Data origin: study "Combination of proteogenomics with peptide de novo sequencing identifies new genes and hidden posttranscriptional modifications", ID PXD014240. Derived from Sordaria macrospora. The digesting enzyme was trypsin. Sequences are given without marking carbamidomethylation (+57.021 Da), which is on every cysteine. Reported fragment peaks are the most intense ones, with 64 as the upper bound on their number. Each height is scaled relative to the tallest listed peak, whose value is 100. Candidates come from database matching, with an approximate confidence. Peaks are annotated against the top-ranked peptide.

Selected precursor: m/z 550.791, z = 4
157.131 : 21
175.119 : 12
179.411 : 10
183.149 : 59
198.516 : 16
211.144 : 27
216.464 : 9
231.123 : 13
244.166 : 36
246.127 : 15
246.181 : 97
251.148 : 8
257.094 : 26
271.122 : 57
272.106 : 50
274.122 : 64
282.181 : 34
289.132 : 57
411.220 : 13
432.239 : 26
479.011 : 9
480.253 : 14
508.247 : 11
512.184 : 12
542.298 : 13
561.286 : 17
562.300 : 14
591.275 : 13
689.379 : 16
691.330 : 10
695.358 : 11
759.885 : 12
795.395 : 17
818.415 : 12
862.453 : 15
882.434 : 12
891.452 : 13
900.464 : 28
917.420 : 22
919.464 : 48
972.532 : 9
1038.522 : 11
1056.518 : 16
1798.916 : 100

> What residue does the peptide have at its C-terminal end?
It is lysine (K).

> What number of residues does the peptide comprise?
Residues: 19.

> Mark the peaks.
y2: 246.181
y4: 432.239
y5: 561.286
y6: 689.379
y7: 818.415
y8: 919.464
y9: 1056.518
y16: 1798.916
b2: 274.122
y9-H2O: 1038.522
y16-NH3++: 891.452
b7-NH3: 795.395
a2: 246.127
PL-CO internal: 183.149
PL internal: 211.144
PLA internal: 282.181
CK internal: 289.132
PLAE internal: 411.220

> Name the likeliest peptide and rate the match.
LCKPLAEGFKHTEKEGEVK (99%)

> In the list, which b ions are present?
b2.